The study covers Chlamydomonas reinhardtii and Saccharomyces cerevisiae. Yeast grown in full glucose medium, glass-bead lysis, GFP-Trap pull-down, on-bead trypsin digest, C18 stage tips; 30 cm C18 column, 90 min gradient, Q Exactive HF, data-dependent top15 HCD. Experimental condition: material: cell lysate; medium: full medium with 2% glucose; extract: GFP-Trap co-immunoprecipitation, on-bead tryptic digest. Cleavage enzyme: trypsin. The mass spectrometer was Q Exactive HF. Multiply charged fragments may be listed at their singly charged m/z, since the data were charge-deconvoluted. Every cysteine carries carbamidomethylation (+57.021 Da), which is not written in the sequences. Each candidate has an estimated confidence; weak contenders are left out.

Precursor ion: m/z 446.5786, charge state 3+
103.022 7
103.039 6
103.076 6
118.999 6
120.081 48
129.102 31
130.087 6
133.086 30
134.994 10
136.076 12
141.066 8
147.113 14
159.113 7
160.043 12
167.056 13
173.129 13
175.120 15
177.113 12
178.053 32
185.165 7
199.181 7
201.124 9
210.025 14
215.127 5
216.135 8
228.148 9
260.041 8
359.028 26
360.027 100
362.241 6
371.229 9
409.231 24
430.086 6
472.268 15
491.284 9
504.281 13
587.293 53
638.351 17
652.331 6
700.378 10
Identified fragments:
y1 +K: 147.113
y3 +SK: 362.241
y4 +E: 491.284
y5 +F: 638.351
b2 +RA: 228.148
b4 +PF: 472.268
b5 +D: 587.293
b6 +L: 700.378
y1-18: 129.102
y1-17: 130.087
F immonium: 120.081
Call: RAPFDLFESKK
Estimated confidence: very high
Molecular formula: C62H96N16O17
Calculated mass: 1336.7139 Da
Precursor mass error: +0.0 ppm
Matched intensity: 34%
Bonds covered: 7 of 10
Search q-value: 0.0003
Precursor neutral mass: 1336.714 Da